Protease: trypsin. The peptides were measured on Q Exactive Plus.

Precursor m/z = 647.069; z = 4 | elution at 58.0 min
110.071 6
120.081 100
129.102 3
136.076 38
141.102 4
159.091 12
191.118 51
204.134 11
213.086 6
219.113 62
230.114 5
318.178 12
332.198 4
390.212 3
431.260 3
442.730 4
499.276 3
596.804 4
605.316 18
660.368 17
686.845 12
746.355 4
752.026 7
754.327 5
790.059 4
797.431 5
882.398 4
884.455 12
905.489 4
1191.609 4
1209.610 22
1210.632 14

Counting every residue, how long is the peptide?
A total of 23 residues.

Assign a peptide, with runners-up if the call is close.
1) FAIWGNHSATQYPDISHTQINGK | 99%

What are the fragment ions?
110.071 (Imm-H); 120.081 (Imm-F); 129.102 (y1-H2O); 136.076 (Imm-Y); 159.091 (Imm-W); 191.118 (a2); 204.134 (y2); 213.086 (int. PD); 219.113 (b2); 230.114 (int. TQ); 318.178 (y3); 332.198 (b3); 390.212 (y7-H2O++); 431.260 (y4); 442.730 (y8++); 499.276 (y9++); 596.804 (y11-NH3++); 605.316 (y11++); 660.368 (y6); 686.845 (y12++); 752.026 (y20+++); 797.431 (y7); 884.455 (y8); 1191.609 (y11-H2O); 1209.610 (y11)

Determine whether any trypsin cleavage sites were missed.
No missed cleavages.

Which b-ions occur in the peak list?
b2 and b3.

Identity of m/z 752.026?
The ion y20+++ gives the peak at m/z 752.026; it corresponds to the last 20 residues (WGNHSATQYPDISHTQINGK), charge 3+.

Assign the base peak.
m/z 120.081 is Imm-F: the immonium ion of phenylalanine.